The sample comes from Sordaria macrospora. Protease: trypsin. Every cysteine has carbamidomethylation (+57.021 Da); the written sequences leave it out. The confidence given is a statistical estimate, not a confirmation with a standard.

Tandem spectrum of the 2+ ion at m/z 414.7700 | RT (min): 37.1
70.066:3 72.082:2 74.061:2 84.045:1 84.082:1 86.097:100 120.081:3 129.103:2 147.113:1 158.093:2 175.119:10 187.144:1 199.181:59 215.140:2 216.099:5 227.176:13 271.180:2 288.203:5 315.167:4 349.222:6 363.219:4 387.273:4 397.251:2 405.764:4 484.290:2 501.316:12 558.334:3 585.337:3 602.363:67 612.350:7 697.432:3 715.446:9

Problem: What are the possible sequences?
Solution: LLTNVLR
Conf.: 99%
Also possible: n/a

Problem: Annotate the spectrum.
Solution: imm. V = 72.082; imm. T = 74.061; imm. L/I = 86.097; y1-NH3 = 158.093; y1 = 175.119; internal LT-CO = 187.144; a2 = 199.181; internal LT = 215.140; internal TN = 216.099; b2 = 227.176; y2-NH3 = 271.180; y2 = 288.203; internal TNV = 315.167; y6-H2O(2+) = 349.222; y3 = 387.273; precursor-H2O(2+) = 405.764; y4-NH3 = 484.290; y4 = 501.316; y5-NH3 = 585.337; y5 = 602.363; y6-H2O = 697.432; y6 = 715.446

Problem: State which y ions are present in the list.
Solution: y1, y2, y3, y4, y5 and y6.

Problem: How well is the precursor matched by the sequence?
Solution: Compared with the calculated m/z (414.7687), the error amounts to +3.1 ppm.

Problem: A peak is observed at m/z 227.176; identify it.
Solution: Peak m/z 227.176 -> b2: the first 2 residues (LL), charge 1+.

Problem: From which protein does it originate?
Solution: Peroxin 8 (SMACR_00126, A0A8S8ZTS5), residues 6 to 12.